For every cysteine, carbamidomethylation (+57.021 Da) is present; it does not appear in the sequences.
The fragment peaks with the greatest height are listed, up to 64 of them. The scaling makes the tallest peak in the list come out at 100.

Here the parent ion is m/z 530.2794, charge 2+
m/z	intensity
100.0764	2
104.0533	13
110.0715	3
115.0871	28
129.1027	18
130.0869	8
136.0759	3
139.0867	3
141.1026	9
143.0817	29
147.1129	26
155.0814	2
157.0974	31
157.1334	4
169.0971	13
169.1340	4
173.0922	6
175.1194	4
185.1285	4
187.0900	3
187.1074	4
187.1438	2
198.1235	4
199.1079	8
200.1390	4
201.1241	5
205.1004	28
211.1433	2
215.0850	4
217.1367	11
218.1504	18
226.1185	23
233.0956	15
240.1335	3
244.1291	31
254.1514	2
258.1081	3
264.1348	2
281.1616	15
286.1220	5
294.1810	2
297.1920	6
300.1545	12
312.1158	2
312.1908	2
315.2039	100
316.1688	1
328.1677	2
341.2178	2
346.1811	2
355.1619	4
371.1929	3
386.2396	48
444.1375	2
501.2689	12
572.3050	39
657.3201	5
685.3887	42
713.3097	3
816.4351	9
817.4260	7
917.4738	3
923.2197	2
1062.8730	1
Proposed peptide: AATMLADAPAK, probability 0.99
Precursor error: +1.1 ppm | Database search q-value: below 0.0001
Matched peaks: 104.0533 = imm(M), 115.0871 = a2, 129.1027 = y1-H2O, 130.0869 = y1-NH3, 141.1026 = AP-CO internal, 143.0817 = b2, 147.1129 = y1, 155.0814 = AT-H2O internal, 157.1334 = LA-CO internal, 169.0971 = AP internal, 173.0922 = AT internal, 185.1285 = LA internal, 200.1390 = y2-H2O, 201.1241 = y2-NH3, 205.1004 = TM-CO internal, 215.0850 = TM-H2O internal, 218.1504 = y2, 226.1185 = b3-H2O, 233.0956 = TM internal, 240.1335 = APA internal, 244.1291 = b3, 258.1081 = ADA internal, 297.1920 = y3-H2O, 300.1545 = LAD internal, 315.2039 = y3, 316.1688 = MLA internal, 328.1677 = TML-H2O internal, 346.1811 = TML internal, 355.1619 = ADAP internal, 371.1929 = LADA internal, 386.2396 = y4, 501.2689 = y5, 572.3050 = y6, 685.3887 = y7, 816.4351 = y8, 917.4738 = y9

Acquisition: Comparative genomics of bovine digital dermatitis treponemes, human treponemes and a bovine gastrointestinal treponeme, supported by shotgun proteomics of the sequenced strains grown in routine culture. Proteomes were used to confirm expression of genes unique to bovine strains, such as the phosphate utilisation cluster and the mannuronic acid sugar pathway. Experimental condition: material: cell pellet. Digestion was done with trypsin. MS/MS acquired on Q Exactive.